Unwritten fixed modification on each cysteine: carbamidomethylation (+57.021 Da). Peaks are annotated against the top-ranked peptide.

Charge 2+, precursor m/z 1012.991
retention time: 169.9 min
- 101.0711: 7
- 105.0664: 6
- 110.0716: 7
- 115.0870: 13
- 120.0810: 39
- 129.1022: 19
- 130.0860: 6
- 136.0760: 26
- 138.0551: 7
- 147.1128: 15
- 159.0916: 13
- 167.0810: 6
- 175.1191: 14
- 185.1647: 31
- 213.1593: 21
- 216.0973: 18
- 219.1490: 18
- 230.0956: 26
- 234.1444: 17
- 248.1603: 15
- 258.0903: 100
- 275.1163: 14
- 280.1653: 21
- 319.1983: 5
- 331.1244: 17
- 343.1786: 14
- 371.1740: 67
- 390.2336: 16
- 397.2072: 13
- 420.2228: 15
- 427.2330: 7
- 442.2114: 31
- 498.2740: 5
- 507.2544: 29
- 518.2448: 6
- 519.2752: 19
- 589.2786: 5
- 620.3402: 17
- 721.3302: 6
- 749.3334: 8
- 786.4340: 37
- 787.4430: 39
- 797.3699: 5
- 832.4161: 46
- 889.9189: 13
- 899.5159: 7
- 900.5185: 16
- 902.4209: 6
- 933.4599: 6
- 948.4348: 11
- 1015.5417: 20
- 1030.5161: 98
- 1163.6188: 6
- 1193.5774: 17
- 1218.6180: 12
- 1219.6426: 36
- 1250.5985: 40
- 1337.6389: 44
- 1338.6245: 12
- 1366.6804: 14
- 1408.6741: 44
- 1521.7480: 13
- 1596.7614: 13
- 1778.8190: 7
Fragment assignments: 147.1128 -> y1; 234.1444 -> y2; 420.2228 -> y3; 507.2544 -> y4; 620.3402 -> y5; 933.4599 -> y8; 1030.5161 -> y9; 1250.5985 -> y11; 1337.6389 -> y12; 1408.6741 -> y13; 1521.7480 -> y14; 1778.8190 -> y16; 889.9189 -> y16^2+; 832.4161 -> b8; 1193.5774 -> b11; 129.1022 -> y1-H2O; 130.0860 -> y1-NH3; 219.1490 -> a2; 216.0973 -> internal-ASG; 230.0956 -> internal-PC-CO; 258.0903 -> internal-PC; 371.1740 -> internal-PCI; 442.2114 -> internal-PCIA; 518.2448 -> internal-FPCI; 120.0810 -> imm. F; 136.0760 -> imm. Y; 159.0916 -> imm. W
Top hit: VFPCIASGYPTPDISWSK
Match probability: 0.99
Modified residues: only the fixed ones | Elemental formula: C94H137N21O27S | Theoretical neutral mass: 2023.9713 Da | Intensity explained: 61% | Source protein: Basement membrane-specific heparan sulfate proteoglycan core protein (HSPG2, P98160) | Protein positions: 3593-3610 | Neutral mass: 2023.967 Da | Cleavage: one end was not made by the enzyme | Stretches of unproven order: V1-F2, P3-C4, P12-D13

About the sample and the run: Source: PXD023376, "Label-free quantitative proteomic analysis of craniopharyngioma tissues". The sample material stems from Homo sapiens. Sample conditions: material: tumor tissue; clinical group: papillary craniopharyngioma. Proteins were cut into peptides with trypsin. The spectra come from Q Exactive Plus, and fragmentation was by HCD.